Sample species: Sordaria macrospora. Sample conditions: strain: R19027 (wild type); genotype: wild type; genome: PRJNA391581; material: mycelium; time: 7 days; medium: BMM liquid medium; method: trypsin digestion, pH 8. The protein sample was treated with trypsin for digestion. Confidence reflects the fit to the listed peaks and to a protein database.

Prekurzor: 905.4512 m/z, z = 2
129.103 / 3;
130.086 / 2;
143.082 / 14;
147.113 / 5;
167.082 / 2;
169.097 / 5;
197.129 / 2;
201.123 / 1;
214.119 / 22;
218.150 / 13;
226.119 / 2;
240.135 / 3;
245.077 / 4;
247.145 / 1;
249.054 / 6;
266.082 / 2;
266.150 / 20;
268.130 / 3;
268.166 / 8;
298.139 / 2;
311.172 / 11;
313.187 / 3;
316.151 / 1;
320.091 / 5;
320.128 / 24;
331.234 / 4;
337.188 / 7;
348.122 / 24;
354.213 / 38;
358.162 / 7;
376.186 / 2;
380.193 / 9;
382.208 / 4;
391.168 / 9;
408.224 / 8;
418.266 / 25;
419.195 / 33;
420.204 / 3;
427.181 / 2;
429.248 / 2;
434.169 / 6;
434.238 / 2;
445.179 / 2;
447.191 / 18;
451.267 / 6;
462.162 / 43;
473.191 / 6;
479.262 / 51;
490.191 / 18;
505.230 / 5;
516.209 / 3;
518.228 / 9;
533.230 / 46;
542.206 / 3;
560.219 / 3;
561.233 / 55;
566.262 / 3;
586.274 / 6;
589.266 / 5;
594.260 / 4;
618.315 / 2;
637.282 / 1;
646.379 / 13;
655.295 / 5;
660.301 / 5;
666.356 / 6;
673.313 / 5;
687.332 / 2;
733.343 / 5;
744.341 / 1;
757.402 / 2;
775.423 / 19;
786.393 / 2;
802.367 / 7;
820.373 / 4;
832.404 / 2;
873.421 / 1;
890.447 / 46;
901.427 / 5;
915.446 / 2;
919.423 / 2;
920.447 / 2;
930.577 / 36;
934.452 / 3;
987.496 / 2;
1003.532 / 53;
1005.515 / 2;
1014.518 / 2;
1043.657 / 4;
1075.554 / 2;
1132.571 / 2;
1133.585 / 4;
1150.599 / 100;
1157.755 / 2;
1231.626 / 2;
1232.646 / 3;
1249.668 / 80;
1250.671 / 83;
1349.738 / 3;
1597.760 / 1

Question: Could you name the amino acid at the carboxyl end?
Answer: Residue: lysine (K).

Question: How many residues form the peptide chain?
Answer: Residue count: 17.

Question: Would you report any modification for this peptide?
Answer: Yes, the peptide has trioxidation on C5.

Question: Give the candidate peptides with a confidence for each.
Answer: AAAPC(+47.98)VVFLDELDSIAK (90%)

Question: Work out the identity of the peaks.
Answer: 147.11 [y1], 218.15 [y2], 331.23 [y3], 418.27 [y4], 646.38 [y6], 775.42 [y7], 890.45 [y8], 1003.53 [y9], 1150.60 [y10], 1249.67 [y11], 143.08 [b2], 214.12 [b3], 311.17 [b4], 462.16 [b5], 561.23 [b6], 660.30 [b7], 920.45 [b9], 129.10 [y1-H2O], 130.09 [y1-NH3], 201.12 [y2-NH3], 757.40 [y7-H2O], 873.42 [y8-NH3], 1232.65 [y11-NH3], 666.36 [y12-NH3++], 434.17 [a5], 169.10 [int. AP], 240.14 [int. AAP], 245.08 [int. DE], 247.15 [int. VF], 249.05 [int. PC(+47.98)], 298.14 [int. LDS-H2O], 316.15 [int. LDS], 320.09 [int. APC(+47.98)], 348.12 [int. PC(+47.98)V], 358.16 [int. LDE], 376.19 [int. FLD], 447.19 [int. PC(+47.98)VV], 473.19 [int. DELD], 505.23 [int. FLDE], 594.26 [int. PC(+47.98)VVF], 1250.67 [y11 isotope]

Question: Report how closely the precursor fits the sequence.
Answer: Since the calculated m/z is 905.4506, the error works out to +0.7 ppm.

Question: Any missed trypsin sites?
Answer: The peptide contains none.

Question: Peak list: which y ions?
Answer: y1, y2, y3, y4, y6, y7, y8, y9, y10 and y11.